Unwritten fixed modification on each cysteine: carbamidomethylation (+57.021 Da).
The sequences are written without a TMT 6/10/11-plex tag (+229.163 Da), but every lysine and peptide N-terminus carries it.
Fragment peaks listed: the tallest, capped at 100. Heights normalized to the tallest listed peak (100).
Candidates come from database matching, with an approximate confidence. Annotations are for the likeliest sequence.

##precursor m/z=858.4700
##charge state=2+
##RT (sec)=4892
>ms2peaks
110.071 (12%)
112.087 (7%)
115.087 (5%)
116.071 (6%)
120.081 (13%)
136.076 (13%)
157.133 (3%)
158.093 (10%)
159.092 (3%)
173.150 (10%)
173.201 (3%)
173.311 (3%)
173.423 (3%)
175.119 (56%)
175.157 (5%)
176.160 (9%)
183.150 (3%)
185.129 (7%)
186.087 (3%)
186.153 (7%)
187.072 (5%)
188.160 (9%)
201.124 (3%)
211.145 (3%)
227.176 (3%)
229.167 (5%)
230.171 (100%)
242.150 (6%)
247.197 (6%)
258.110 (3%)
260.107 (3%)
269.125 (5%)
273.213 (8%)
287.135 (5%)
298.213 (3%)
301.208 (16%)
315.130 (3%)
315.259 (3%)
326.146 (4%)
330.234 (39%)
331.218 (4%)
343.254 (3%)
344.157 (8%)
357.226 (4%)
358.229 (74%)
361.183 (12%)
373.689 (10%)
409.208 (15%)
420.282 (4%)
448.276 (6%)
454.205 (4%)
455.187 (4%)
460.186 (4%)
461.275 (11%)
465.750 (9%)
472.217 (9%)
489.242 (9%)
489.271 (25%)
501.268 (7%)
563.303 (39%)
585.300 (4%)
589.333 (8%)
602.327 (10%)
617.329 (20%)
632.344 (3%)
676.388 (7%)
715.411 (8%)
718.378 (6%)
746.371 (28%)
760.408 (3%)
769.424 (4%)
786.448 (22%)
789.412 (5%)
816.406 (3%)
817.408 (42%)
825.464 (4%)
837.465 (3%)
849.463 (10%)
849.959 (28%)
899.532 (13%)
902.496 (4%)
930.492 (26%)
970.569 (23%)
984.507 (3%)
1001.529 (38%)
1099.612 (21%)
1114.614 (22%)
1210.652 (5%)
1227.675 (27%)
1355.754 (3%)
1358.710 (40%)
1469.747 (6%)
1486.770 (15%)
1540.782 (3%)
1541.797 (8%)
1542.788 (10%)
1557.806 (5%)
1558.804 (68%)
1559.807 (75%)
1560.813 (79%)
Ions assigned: R-NH3 immonium = 112.09, internal AI-CO = 157.13, y1-NH3 = 158.09, y1 = 175.12, internal AI = 185.13, internal QG = 186.09, internal GE = 187.07, internal LL = 227.18, cleaved tag = 230.17, internal LQ = 242.15, internal QE = 258.11, internal MQ = 260.11, y2-NH3 = 287.14, internal IAL = 298.21, internal QGE = 315.13, a1 = 330.23, y3-NH3 = 344.16, b1 = 358.23, y3 = 361.18, internal MQEA = 460.19, a2 = 461.28, y4-NH3 = 472.22, y4 = 489.24, b2 = 489.27, y5-NH3 = 585.30, a3 = 589.33, y5 = 602.33, b3 = 617.33, y6 = 715.41, a4 = 718.38, b4 = 746.37, y7-NH3 = 769.42, y7 = 786.45, a5 = 789.41, b5 = 817.41, p-H2O++ = 849.46, p-NH3++ = 849.96, y8 = 899.53, a6 = 902.50, b6 = 930.49, y9 = 970.57, b7-NH3 = 984.51, b7 = 1001.53, y10 = 1099.61, b8 = 1114.61, b10 = 1355.75, y12 = 1358.71
Candidates, best first:
1. QMQEAIALLQGER - 0.99
Intensity explained: 57%; Cleavages seen: 11 of 12; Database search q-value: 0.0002; Neutral mass: 1714.925 Da

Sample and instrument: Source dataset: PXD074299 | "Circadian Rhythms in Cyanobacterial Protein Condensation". Sample organism: Synechococcus elongatus PCC 7942 = FACHB-805. Sample details: strain: PCC 7942; time: dawn; extract: soluble supernatant fraction. Peptides were produced with trypsin as the protease. For these measurements the instrument was Orbitrap Fusion Lumos and fragmentation was done by HCD.